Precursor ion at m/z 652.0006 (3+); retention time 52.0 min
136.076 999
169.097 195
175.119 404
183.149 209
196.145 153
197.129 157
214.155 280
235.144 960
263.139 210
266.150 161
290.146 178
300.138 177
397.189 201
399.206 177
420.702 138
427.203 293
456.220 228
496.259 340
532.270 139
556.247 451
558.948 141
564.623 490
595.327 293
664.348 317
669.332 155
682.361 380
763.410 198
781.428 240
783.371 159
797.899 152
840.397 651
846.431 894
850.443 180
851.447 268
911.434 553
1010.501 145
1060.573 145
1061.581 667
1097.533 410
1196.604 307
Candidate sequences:
1) YVPPAMVVSVAGNLEHDR - 0.99
PTMs: none; Explained intensity: 75%; Protein: Zinc protease (FRAAL5752, Q0RDT2); Protein positions: 228-245; Observed mass: 1952.980 Da
Ions assigned: y(1) +R 175.119 | y(2) +D 290.146 | y(3) +H 427.203 | y(4) +E 556.247 | y(5) +L 669.332 | y(6) +N 783.371 | y(7) +G 840.397 | y(7)^2 420.702 | y(8) +A 911.434 | y(8)^2 456.220 | y(9) +V 1010.501 | y(10) +S 1097.533 | y(11) +V 1196.604 | y(15)^2 797.899 | y(15)^3 532.270 | y(16)^2 +P 846.431 | y(16)^3 564.623 | b(2) +YV 263.139 | a(2) 235.144 | int. PA 169.097 | int. VP 197.129 | int. PPA 266.150 | int. PAM 300.138 | int. PPAM 397.189 | int. PAMV 399.206 | int. PPAMV 496.259 | int. PPAMVV 595.327 | Imm-Y 136.076

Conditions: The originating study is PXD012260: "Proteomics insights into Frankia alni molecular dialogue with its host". The sample is from Frankia alni ACN14a. Sample details: strain: ACN14a. The digestion used trypsin. Spectrometer: Q Exactive.